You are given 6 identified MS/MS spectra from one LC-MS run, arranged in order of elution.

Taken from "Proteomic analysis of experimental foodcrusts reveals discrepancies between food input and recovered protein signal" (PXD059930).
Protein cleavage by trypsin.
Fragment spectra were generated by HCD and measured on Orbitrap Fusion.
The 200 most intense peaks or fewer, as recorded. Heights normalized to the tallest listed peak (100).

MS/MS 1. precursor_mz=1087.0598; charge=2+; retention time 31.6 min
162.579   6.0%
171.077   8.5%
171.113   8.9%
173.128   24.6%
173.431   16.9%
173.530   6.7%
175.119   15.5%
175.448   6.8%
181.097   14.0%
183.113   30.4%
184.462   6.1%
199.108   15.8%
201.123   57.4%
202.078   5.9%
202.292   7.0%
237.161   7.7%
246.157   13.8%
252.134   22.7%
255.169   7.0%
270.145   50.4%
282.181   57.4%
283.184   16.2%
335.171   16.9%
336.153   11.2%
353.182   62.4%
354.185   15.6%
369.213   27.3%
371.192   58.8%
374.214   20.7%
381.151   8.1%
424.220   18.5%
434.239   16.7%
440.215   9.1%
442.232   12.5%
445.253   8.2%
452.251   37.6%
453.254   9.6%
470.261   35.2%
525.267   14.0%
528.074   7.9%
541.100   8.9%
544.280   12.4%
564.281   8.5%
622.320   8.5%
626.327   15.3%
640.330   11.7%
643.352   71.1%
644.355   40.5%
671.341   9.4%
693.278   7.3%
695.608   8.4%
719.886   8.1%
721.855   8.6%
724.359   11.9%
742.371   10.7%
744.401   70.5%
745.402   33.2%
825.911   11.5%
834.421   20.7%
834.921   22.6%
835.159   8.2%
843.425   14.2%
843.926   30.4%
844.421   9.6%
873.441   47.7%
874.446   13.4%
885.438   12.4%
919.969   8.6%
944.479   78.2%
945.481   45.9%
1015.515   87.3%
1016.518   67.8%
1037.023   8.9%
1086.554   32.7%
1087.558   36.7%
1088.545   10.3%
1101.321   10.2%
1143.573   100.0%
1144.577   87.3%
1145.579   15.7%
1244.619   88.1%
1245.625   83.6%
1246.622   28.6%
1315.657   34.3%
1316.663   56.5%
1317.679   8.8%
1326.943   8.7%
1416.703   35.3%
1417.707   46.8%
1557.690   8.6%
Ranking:
1. VTVSTPTATATGAAAETPTAGAAR 99%
Modifications: none
Formula: C90H153N27O35
Species: Beta vulgaris
Stretches of unproven order: V1-T2, V3-T5, P6-A8, G12-A13, P18-T19, G21-A22
Ions assigned: 171.11 [int TP-CO], 173.13 [a2], 175.12 [y1], 181.10 [int TP-H2O], 183.11 [b2-H2O], 199.11 [int TP], 201.12 [b2], 246.16 [y2], 252.13 [int PTA-H2O], 270.15 [int PTA], 282.18 [b3-H2O], 283.18 [b3-H2O iso1], 369.21 [b4-H2O], 371.19 [int TPTA], 374.21 [y4], 442.23 [int PTATA], 445.25 [y5], 470.26 [b5-H2O], 626.33 [y7-NH3], 643.35 [y7], 644.36 [y7 iso1], 744.40 [y8], 745.40 [y8 iso1], 834.42 [y19-H2O^2+], 834.92 [y19-H2O^2+ iso1], 843.43 [y19^2+], 873.44 [y9], 874.45 [y9 iso1], 885.44 [y20-NH3^2+], 944.48 [y10], 945.48 [y10 iso1], 1015.52 [y11], 1016.52 [y11 iso1], 1143.57 [y13], 1144.58 [y13 iso1], 1145.58 [y13 iso2], 1244.62 [y14], 1245.63 [y14 iso1], 1246.62 [y14 iso2], 1315.66 [y15], 1416.70 [y16], 1417.71 [y16 iso1]

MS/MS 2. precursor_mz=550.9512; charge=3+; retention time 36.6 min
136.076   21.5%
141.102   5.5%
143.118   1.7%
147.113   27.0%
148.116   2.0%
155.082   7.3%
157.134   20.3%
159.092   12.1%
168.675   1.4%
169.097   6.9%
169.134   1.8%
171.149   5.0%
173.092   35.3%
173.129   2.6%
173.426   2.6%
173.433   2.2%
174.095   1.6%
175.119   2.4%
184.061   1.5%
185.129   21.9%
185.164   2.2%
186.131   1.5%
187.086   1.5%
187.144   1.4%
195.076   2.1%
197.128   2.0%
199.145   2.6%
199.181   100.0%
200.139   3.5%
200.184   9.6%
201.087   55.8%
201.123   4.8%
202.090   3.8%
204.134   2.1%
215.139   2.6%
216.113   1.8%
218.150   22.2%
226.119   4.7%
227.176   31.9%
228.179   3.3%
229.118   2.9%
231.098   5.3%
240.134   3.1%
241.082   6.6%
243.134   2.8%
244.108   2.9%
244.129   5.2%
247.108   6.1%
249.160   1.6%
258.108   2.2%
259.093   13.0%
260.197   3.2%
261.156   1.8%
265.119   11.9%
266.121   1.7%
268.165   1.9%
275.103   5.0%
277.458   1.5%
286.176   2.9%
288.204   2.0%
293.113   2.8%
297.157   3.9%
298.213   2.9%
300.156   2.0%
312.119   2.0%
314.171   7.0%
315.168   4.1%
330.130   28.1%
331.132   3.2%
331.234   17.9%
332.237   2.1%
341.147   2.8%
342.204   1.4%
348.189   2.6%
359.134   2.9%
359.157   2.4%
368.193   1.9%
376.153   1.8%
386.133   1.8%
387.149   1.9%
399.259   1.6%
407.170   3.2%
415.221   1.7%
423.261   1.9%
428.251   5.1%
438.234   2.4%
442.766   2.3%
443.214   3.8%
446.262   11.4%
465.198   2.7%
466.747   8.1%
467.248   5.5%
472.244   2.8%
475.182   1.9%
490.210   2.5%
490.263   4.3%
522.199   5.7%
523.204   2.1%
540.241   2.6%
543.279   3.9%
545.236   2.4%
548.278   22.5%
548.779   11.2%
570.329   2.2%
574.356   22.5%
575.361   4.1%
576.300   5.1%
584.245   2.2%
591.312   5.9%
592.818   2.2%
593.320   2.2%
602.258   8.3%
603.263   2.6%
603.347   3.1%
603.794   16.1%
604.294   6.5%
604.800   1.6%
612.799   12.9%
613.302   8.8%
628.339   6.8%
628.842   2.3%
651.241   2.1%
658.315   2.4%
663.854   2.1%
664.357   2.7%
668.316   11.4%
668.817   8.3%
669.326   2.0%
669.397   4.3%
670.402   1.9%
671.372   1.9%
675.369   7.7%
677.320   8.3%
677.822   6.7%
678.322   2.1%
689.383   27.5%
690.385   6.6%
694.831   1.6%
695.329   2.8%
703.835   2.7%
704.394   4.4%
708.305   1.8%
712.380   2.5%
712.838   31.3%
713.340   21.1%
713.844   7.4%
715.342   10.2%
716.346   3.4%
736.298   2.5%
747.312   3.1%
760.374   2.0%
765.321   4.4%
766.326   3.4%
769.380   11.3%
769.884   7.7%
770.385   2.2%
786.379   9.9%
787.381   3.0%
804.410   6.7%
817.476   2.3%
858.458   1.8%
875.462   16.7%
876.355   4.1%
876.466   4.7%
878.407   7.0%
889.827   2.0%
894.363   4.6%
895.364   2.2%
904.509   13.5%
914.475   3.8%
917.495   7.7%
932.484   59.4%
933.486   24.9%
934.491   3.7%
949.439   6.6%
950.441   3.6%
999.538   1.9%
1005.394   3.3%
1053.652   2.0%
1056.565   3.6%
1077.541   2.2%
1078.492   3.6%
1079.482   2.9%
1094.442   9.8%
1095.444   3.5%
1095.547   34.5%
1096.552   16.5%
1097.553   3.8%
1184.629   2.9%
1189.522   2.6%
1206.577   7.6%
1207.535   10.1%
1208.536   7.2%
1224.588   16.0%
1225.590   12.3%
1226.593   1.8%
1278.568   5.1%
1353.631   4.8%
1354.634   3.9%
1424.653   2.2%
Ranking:
1. ILAEEYGWDKDLAK 99%
Modifications: none
Formula: C76H115N17O24
Species: Beta vulgaris
Stretches of unproven order: none
Ions assigned: 136.08 [immonium Y], 147.11 [y1], 148.12 [y1 iso1], 159.09 [immonium W], 173.09 [int AE-CO], 199.18 [a2], 200.14 [y2-H2O], 200.18 [a2 iso1], 201.09 [int AE], 201.12 [y2-NH3], 202.09 [int AE iso1], 216.11 [int GW-CO], 218.15 [y2], 227.18 [b2], 228.18 [b2 iso1], 229.12 [int DL], 231.10 [int EE-CO], 241.08 [int EE-H2O], 244.11 [int GW], 244.13 [int DK], 259.09 [int EE], 265.12 [int EY-CO], 266.12 [int EY-CO iso1], 275.10 [int EY-H2O], 293.11 [int EY], 298.21 [b3], 300.16 [int DLA], 312.12 [int AEE-H2O], 314.17 [int LAE], 330.13 [int AEE], 331.13 [int AEE iso1], 331.23 [y3], 332.24 [y3 iso1], 359.13 [int GWD], 359.16 [int DKD], 407.17 [int YGW], 428.25 [y4-H2O], 438.23 [y7^2+], 443.21 [int LAEE], 446.26 [y4], 466.75 [y8^2+], 467.25 [y8^2+ iso1], 472.24 [int DKDL], 522.20 [int YGWD], 523.20 [int YGWD iso1], 545.24 [int WDKD], 548.28 [y9^2+], 548.78 [y9^2+ iso1], 574.36 [y5], 575.36 [y5 iso1], 603.79 [y10-H2O^2+], 604.29 [y10-H2O^2+ iso1], 604.80 [y10-H2O^2+ iso2], 612.80 [y10^2+], 613.30 [y10^2+ iso1], 668.32 [y11-H2O^2+], 668.82 [y11-H2O^2+ iso1], 671.37 [y6-H2O], 677.32 [y11^2+], 677.82 [y11^2+ iso1], 678.32 [y11^2+ iso2], 689.38 [y6], 690.39 [y6 iso1], 703.84 [y12-H2O^2+], 712.84 [y12^2+], 713.34 [y12^2+ iso1], 713.84 [y12^2+ iso2], 760.37 [y13-H2O^2+], 769.38 [y13^2+], 769.88 [y13^2+ iso1], 770.39 [y13^2+ iso2], 875.46 [y7], 876.47 [y7 iso1], 914.48 [y8-H2O], 932.48 [y8], 933.49 [y8 iso1], 934.49 [y8 iso2], 1077.54 [y9-H2O], 1095.55 [y9], 1096.55 [y9 iso1], 1097.55 [y9 iso2], 1206.58 [y10-H2O], 1224.59 [y10], 1225.59 [y10 iso1], 1226.59 [y10 iso2], 1353.63 [y11], 1354.63 [y11 iso1]
Apparently also in the isolation window: ALLEVVESGGK (2+, m/z 551.31): 185.13 [b2], 204.13 [y2], 261.16 [y3], 348.19 [y4], 576.30 [y6], 675.37 [y7], 804.41 [y8], 917.50 [y9]

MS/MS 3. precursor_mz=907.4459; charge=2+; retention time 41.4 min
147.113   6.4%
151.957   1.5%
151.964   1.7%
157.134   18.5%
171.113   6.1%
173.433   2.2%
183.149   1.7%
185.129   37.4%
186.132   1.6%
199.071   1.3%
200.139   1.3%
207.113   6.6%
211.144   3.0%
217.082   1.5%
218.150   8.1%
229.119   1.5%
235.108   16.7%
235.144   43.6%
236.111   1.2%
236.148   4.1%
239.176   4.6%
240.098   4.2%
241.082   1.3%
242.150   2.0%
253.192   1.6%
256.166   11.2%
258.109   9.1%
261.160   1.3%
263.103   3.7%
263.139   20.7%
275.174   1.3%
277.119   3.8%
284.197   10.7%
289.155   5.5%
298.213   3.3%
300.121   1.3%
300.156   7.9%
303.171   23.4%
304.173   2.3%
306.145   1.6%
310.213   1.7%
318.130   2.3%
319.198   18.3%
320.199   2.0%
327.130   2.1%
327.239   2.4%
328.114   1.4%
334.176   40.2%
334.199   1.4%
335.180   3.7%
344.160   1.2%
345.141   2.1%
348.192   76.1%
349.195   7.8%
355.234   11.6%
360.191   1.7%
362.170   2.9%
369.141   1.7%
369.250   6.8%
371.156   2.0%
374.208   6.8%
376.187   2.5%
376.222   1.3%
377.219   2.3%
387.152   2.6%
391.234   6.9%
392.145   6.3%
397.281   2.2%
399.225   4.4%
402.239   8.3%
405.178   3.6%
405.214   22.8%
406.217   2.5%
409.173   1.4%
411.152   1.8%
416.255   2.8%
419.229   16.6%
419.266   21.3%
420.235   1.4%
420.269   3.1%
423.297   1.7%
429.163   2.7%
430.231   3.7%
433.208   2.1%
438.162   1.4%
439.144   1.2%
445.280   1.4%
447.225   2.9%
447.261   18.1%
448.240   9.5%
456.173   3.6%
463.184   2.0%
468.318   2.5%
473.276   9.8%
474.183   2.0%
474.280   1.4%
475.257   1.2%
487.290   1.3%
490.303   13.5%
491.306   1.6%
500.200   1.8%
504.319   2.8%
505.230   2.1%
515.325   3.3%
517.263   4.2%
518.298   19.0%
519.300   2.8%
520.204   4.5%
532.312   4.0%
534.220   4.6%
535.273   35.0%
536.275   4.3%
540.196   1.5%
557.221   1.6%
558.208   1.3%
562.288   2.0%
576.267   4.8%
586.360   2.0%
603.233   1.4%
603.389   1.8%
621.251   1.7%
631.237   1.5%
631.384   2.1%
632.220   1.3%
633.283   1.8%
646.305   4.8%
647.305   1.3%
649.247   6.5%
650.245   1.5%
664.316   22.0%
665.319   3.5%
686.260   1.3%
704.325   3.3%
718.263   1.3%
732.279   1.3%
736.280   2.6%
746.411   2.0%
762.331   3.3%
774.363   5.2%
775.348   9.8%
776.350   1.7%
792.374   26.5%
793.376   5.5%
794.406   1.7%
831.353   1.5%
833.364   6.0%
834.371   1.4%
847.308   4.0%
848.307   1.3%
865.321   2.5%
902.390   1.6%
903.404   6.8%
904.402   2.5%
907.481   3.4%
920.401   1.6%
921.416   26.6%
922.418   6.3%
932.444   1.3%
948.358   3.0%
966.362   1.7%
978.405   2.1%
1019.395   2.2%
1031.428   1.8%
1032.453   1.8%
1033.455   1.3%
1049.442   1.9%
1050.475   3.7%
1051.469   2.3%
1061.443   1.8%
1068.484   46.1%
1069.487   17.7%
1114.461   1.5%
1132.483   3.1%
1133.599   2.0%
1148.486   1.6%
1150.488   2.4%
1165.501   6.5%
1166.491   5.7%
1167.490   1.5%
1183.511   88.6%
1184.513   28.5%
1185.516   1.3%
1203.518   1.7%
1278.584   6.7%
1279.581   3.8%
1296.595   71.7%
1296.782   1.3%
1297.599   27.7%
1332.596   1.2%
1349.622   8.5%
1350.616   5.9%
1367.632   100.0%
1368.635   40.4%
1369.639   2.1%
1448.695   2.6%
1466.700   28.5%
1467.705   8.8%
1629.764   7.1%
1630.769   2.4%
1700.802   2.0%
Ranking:
1. LAYVALDFEQESETAK 99%
Modifications: none
Formula: C81H124N18O29
Stretches of unproven order: none
Ions assigned: 147.11 [y1], 157.13 [a2], 171.11 [int VA], 185.13 [b2], 186.13 [b2 iso1], 199.07 [int ES-H2O], 200.14 [y2-H2O], 207.11 [int AY-CO], 217.08 [int ES], 218.15 [y2], 229.12 [int LD], 235.11 [int AY], 235.14 [int YV-CO], 236.11 [int AY iso1], 236.15 [int YV-CO iso1], 240.10 [int EQ-H2O], 258.11 [int EQ], 263.10 [int DF], 263.14 [int YV], 277.12 [int FE], 284.20 [int VAL], 300.12 [int SET-H2O], 300.16 [int ALD], 318.13 [int SET], 319.20 [y3], 320.20 [y3 iso1], 327.13 [int QES-H2O], 334.18 [int AYV], 335.18 [int AYV iso1], 345.14 [int QES], 348.19 [b3], 349.20 [b3 iso1], 369.14 [int EQE-H2O], 376.19 [int LDF], 387.15 [int EQE], 392.15 [int DFE], 399.23 [int VALD], 405.18 [int FEQ], 405.21 [int AYVA], 406.22 [int AYVA iso1], 419.27 [a4], 420.27 [a4 iso1], 430.23 [y4-H2O], 447.23 [int ALDF], 447.26 [b4], 448.24 [y4], 474.18 [int EQES], 490.30 [a5], 491.31 [a5 iso1], 505.23 [int LDFE], 517.26 [y5-H2O], 518.30 [b5], 519.30 [b5 iso1], 520.20 [int DFEQ], 534.22 [int FEQE], 535.27 [y5], 536.28 [y5 iso1], 603.39 [a6], 631.38 [b6], 646.31 [y6-H2O], 647.31 [y6-H2O iso1], 664.32 [y6], 665.32 [y6 iso1], 746.41 [b7], 774.36 [y7-H2O], 775.35 [y7-NH3], 776.35 [y7-NH3 iso1], 792.37 [y7], 793.38 [y7 iso1], 903.40 [y8-H2O], 904.40 [y8-H2O iso1], 921.42 [y8], 922.42 [y8 iso1], 1050.48 [y9-H2O], 1051.47 [y9-H2O iso1], 1068.48 [y9], 1069.49 [y9 iso1], 1165.50 [y10-H2O], 1183.51 [y10], 1184.51 [y10 iso1], 1185.52 [y10 iso2], 1278.58 [y11-H2O], 1279.58 [y11-H2O iso1], 1296.60 [y11], 1297.60 [y11 iso1], 1349.62 [b12-NH3], 1350.62 [b12-NH3 iso1], 1367.63 [y12], 1368.64 [y12 iso1], 1369.64 [y12 iso2], 1448.70 [y13-H2O], 1466.70 [y13], 1467.71 [y13 iso1], 1629.76 [y14], 1630.77 [y14 iso1], 1700.80 [y15]

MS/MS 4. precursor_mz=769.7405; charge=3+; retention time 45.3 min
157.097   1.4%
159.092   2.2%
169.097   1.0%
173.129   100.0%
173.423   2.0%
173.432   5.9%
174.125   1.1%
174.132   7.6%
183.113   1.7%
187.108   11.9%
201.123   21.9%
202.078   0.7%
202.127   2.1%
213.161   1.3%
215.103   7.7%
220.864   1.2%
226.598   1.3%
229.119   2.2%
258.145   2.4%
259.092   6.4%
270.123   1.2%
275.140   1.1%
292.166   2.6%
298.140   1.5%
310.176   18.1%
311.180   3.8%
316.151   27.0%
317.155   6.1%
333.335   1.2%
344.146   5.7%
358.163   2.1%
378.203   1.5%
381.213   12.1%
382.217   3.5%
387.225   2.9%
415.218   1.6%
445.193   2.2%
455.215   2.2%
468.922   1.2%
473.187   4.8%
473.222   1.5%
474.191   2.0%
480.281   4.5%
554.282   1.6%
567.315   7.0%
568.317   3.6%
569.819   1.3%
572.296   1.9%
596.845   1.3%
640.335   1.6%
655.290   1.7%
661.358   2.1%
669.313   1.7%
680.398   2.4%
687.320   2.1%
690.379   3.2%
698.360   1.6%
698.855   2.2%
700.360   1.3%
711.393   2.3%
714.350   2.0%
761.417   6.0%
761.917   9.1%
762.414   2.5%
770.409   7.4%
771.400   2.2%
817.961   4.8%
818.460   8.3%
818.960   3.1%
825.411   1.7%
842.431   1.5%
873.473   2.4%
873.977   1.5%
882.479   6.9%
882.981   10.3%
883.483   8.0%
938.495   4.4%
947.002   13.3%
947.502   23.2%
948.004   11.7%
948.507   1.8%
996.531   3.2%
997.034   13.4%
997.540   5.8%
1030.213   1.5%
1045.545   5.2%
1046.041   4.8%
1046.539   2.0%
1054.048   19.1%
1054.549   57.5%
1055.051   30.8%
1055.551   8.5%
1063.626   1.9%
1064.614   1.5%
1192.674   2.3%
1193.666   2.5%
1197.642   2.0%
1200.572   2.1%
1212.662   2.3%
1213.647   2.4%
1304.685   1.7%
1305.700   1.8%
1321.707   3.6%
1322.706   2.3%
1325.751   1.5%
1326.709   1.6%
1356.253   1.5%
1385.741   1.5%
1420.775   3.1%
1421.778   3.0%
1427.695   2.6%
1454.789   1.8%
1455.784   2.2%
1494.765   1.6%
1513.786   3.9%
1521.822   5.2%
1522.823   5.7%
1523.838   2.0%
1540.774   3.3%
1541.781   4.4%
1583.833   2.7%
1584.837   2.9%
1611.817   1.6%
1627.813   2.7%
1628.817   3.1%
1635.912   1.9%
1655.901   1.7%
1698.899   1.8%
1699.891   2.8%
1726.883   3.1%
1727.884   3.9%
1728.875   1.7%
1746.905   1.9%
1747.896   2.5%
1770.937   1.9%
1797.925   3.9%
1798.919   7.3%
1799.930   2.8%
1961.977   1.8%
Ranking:
1. TVDVEELTVEERNLLSVAYK 99%
Modifications: none
Formula: C101H167N25O36
Species: Beta vulgaris
Stretches of unproven order: T1-V2, R12-L14, Y19-K20
Ions assigned: 169.10 [int SV-H2O], 173.13 [a2], 183.11 [b2-H2O], 187.11 [int SV], 201.12 [b2], 202.13 [b2 iso1], 215.10 [int VD], 229.12 [int VE], 258.15 [int SVA], 259.09 [int EE], 292.17 [y2-H2O], 298.14 [b3-H2O], 310.18 [y2], 311.18 [y2 iso1], 316.15 [b3], 317.16 [b3 iso1], 344.15 [int DVE], 358.16 [int VEE], 381.21 [y3], 382.22 [y3 iso1], 387.23 [a4], 415.22 [b4], 473.19 [int DVEE], 473.22 [int EELT], 474.19 [int DVEE iso1], 480.28 [y4], 567.32 [y5], 568.32 [y5 iso1], 596.85 [y10^2+], 655.29 [b6-H2O], 661.36 [y11^2+], 680.40 [y6], 761.42 [y13^2+], 761.92 [y13^2+ iso1], 762.41 [y13^2+ iso2], 817.96 [y14^2+], 818.46 [y14^2+ iso1], 818.96 [y14^2+ iso2], 873.47 [y15-H2O^2+], 873.98 [y15-H2O^2+ iso1], 882.48 [y15^2+], 882.98 [y15^2+ iso1], 883.48 [y15^2+ iso2], 938.50 [y16-NH3^2+], 947.00 [y16^2+], 947.50 [y16^2+ iso1], 948.00 [y16^2+ iso2], 948.51 [y16^2+ iso3], 996.53 [y17^2+], 1045.55 [y18-NH3^2+], 1046.04 [y18-NH3^2+ iso1], 1046.54 [y18-NH3^2+ iso2], 1054.05 [y18^2+], 1063.63 [y9], 1192.67 [y10], 1304.69 [y11-NH3], 1321.71 [y11], 1322.71 [y11 iso1], 1420.78 [y12], 1421.78 [y12 iso1], 1521.82 [y13], 1522.82 [y13 iso1], 1523.84 [y13 iso2], 1627.81 [b14], 1628.82 [b14 iso1]

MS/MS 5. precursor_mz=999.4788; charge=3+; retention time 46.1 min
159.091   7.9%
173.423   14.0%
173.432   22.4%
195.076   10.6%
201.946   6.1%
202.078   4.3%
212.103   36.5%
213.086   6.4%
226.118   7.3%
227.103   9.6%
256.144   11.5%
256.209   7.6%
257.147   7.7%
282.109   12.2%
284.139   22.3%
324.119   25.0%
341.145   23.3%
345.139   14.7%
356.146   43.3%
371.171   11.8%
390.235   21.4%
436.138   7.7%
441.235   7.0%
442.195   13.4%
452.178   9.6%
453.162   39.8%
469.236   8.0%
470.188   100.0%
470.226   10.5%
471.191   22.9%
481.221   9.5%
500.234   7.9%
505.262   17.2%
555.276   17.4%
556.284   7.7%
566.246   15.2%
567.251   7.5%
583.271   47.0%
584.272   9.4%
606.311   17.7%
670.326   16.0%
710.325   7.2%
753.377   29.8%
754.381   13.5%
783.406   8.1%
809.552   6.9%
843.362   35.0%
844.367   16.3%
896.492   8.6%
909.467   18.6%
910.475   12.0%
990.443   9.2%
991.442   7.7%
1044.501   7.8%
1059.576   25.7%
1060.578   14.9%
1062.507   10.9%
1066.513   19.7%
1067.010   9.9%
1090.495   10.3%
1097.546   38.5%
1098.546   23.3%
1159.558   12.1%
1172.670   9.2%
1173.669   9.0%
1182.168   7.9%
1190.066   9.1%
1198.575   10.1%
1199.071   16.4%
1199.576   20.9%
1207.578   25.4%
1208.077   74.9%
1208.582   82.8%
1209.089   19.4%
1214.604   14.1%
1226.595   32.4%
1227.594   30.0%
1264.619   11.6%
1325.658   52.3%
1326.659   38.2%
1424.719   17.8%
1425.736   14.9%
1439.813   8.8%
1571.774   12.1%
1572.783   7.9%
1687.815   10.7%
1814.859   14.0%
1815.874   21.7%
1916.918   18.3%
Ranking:
1. NPEEIPWSQTGADFVVESTGVFTDKDK 99%
Modifications: none
Formula: C133H198N32O47
Species: Beta vulgaris
Stretches of unproven order: N1-P2, P6-F14, S18-T19, G20-V21, K25-K27
Ions assigned: 159.09 [immonium W], 195.08 [b2-NH3], 212.10 [b2], 227.10 [int PE], 256.14 [int PW-CO], 284.14 [int PW], 324.12 [b3-NH3], 341.15 [b3], 345.14 [int TGAD], 356.15 [int PEE], 371.17 [int PWS], 390.24 [y3], 442.20 [a4], 452.18 [b4-H2O], 453.16 [b4-NH3], 470.19 [b4], 471.19 [b4 iso1], 505.26 [y4], 555.28 [a5], 556.28 [a5 iso1], 566.25 [b5-NH3], 567.25 [b5-NH3 iso1], 583.27 [b5], 584.27 [b5 iso1], 606.31 [y5], 753.38 [y6], 754.38 [y6 iso1], 909.47 [y8], 910.48 [y8 iso1], 1097.55 [y10], 1098.55 [y10 iso1], 1198.58 [y22-H2O^2+], 1199.07 [y22-NH3^2+], 1199.58 [y22-NH3^2+ iso1], 1207.58 [y22^2+], 1226.60 [y11], 1227.59 [y11 iso1], 1325.66 [y12], 1326.66 [y12 iso1], 1424.72 [y13]

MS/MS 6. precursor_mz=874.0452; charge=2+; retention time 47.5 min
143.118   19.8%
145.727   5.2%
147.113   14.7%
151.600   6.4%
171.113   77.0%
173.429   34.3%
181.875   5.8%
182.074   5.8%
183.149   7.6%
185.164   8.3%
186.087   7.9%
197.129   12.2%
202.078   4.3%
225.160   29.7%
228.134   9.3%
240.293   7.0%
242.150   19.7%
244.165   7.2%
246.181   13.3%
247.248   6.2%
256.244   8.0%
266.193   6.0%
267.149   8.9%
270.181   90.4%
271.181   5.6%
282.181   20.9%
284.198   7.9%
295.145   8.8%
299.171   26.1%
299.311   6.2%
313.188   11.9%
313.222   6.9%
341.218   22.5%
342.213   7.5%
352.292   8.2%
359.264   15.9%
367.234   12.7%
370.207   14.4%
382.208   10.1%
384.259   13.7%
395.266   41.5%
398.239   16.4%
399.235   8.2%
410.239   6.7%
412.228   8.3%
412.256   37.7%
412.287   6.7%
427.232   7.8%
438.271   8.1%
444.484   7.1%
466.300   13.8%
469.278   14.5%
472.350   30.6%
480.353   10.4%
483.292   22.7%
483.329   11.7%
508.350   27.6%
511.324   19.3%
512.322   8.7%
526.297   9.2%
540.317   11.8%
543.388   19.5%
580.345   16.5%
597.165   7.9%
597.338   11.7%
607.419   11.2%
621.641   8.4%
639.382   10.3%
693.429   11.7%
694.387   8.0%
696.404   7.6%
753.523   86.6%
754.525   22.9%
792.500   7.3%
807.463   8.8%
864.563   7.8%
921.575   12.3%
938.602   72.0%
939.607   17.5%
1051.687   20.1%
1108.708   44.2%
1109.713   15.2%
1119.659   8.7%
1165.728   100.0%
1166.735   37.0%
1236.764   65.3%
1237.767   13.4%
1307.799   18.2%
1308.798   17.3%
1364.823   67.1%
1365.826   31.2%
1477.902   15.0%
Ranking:
1. VAVLGAAGGIGQPLALLVK 99%
Modifications: none
Formula: C81H143N21O21
Species: Beta vulgaris
Stretches of unproven order: V1-A2, G11-Q12, P13-L14
Ions assigned: 143.12 [a2], 147.11 [y1], 171.11 [b2], 186.09 [int GQ], 228.13 [int GGI], 242.15 [int LGA], 246.18 [y2], 270.18 [b3], 282.18 [int PLA], 284.20 [int AVL], 299.17 [int IGQ], 313.19 [int LGAA], 341.22 [int AVLG], 359.26 [y3], 395.27 [int PLAL], 410.24 [int QPLA], 472.35 [y4], 483.33 [a6], 508.35 [int PLALL], 511.32 [b6], 543.39 [y5], 607.42 [int PLALLV], 639.38 [b8], 696.40 [b9], 753.52 [y7], 754.53 [y7 iso1], 921.58 [y9-NH3], 938.60 [y9], 939.61 [y9 iso1], 1051.69 [y10], 1108.71 [y11], 1109.71 [y11 iso1], 1165.73 [y12], 1166.74 [y12 iso1], 1236.76 [y13], 1237.77 [y13 iso1], 1307.80 [y14], 1308.80 [y14 iso1], 1364.82 [y15], 1365.83 [y15 iso1], 1477.90 [y16]